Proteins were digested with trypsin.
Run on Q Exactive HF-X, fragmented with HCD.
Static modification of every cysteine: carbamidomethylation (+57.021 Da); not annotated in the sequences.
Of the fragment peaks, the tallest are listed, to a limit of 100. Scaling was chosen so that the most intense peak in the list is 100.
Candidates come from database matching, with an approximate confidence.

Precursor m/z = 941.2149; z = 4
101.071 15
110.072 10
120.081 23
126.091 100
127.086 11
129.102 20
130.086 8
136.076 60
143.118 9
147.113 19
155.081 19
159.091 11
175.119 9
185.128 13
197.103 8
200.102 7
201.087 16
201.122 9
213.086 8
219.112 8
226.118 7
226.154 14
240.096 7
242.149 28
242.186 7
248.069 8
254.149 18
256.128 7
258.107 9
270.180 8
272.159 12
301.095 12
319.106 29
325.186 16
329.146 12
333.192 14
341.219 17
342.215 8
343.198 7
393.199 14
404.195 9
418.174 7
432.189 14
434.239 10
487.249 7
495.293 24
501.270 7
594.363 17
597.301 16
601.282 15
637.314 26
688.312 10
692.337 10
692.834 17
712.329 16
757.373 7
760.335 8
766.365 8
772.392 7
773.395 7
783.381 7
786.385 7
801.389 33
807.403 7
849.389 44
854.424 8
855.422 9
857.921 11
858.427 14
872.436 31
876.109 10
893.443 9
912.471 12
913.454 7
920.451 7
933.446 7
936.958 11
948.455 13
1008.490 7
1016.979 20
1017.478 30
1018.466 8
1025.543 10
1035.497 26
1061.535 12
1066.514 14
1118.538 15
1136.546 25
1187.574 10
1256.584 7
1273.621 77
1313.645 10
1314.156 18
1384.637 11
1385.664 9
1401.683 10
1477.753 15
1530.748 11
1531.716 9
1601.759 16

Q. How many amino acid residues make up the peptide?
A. A total of 33 residues.

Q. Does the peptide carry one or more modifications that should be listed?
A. Affirmative: acetylation on K15.

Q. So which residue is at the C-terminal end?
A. Lysine (K)

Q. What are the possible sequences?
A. DKEDLSLAYTPGVAK(+42.01)VCSAIAEQPDLVHDYTWK 0.99

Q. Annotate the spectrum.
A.
* 101.071 = Q immonium
* 110.072 = H immonium
* 126.091 = K(ac)-17 immonium
* 127.086 = int PG-28
* 129.102 = y1-18
* 130.086 = y1-17
* 136.076 = Y immonium
* 143.118 = K(ac) immonium
* 147.113 = y1
* 155.081 = int PG
* 159.091 = W immonium
* 185.128 = int LA
* 201.087 = int AE
* 201.122 = int LS
* 213.086 = int PD
* 226.118 = b2-18
* 240.096 = int EQ-18
* 242.149 = int AK(+42.01)
* 242.186 = int K(+42.01)V-28
* 248.069 = int CS
* 254.149 = int PGV
* 256.128 = int TPG
* 258.107 = int EQ
* 270.180 = int K(+42.01)V
* 272.159 = int SLA
* 301.095 = int CSA-18
* 319.106 = int CSA
* 325.186 = int PGVA
* 329.146 = int AEQ
* 333.192 = y2
* 341.219 = int VAK(+42.01)
* 343.198 = int SAIA
* 418.174 = int VCSA
* 432.189 = int CSAI
* 434.239 = y3
* 495.293 = int PGVAK(+42.01)
* 594.363 = int PGVAK(+42.01)V
* 597.301 = y4
* 601.282 = b5
* 637.314 = y10^2+
* 688.312 = b6
* 692.337 = y11-18^2+
* 692.834 = y11-17^2+
* 712.329 = y5
* 783.381 = b7-18
* 807.403 = b15-17^2+
* 849.389 = y6
* 854.424 = b8-18
* 855.422 = b8-18 iso1
* 857.921 = y14^2+
* 858.427 = y14^2+ iso1
* 872.436 = b8
* 876.109 = y23^3+
* 893.443 = y15^2+
* 936.958 = y16^2+
* 948.455 = y7
* 1016.979 = y17^2+
* 1017.478 = y17^2+ iso1
* 1018.466 = b9-17
* 1035.497 = b9
* 1061.535 = y8
* 1066.514 = y18^2+
* 1118.538 = b10-18
* 1136.546 = b10
* 1256.584 = y10-17
* 1273.621 = y10
* 1313.645 = y23^2+
* 1314.156 = y23^2+ iso1
* 1401.683 = y11
* 1601.759 = y13

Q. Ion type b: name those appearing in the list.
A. b5, b6, b8, b9 and b10.